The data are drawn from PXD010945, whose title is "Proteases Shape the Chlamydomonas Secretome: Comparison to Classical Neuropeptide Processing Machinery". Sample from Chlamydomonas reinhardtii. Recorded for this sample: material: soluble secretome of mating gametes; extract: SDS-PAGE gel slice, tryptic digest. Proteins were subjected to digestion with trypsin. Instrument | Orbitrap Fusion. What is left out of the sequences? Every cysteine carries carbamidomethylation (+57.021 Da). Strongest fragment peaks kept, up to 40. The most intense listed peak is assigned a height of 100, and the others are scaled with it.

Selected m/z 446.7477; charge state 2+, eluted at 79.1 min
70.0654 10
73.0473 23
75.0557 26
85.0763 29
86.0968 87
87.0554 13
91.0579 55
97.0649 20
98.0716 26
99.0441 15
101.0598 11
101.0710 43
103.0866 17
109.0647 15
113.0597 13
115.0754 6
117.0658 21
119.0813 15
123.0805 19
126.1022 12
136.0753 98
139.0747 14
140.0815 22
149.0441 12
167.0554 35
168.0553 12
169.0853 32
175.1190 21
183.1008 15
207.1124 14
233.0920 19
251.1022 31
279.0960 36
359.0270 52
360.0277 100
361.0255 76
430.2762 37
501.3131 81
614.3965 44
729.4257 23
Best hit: YDIAAALR (prob. 99%)
Modifications: none
Error: -0.6 ppm
Bond coverage: 5 of 7
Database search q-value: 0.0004
Species: Chlamydomonas reinhardtii
Assignments: immonium L/I at 86.0968; immonium Y at 136.0753; y(1) at 175.1190; a(2) at 251.1022; b(2) at 279.0960; y(4) at 430.2762; y(5) at 501.3131; y(6) at 614.3965; y(7) at 729.4257